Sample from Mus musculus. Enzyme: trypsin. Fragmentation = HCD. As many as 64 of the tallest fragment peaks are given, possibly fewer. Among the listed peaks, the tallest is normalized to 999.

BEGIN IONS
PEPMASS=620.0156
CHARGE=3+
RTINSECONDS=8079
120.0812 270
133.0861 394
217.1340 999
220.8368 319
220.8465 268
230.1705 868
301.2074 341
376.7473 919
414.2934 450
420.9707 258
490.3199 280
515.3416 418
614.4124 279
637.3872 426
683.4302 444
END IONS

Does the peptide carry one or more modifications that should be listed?
Modified: yes (a TMT 6/10/11-plex tag on the N-terminus, phosphorylation on S5 and a TMT 6/10/11-plex tag on K12).

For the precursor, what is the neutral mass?
First m/z − 1.00728, then × 3: 1857.025 Da.

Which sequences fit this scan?
[+229.1629]-AITVS[+79.9663]PVPFFNK[+229.1629]
Match confidence: 99%
Close rivals: -

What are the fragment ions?
m/z 120.0812: F immonium
m/z 230.1705: tag ion
m/z 301.2074: b1
m/z 414.2934: b2
m/z 490.3199: y2
m/z 515.3416: b3
m/z 614.4124: b4
m/z 637.3872: y3
m/z 683.4302: b5-H3PO4

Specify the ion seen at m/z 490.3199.
The ion observed at m/z 490.3199 is y2. It represents the last 2 residues (NK), charge 1+.

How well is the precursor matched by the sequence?
Expected m/z 620.0142; deviation +2.3 ppm.

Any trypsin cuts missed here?
No, none.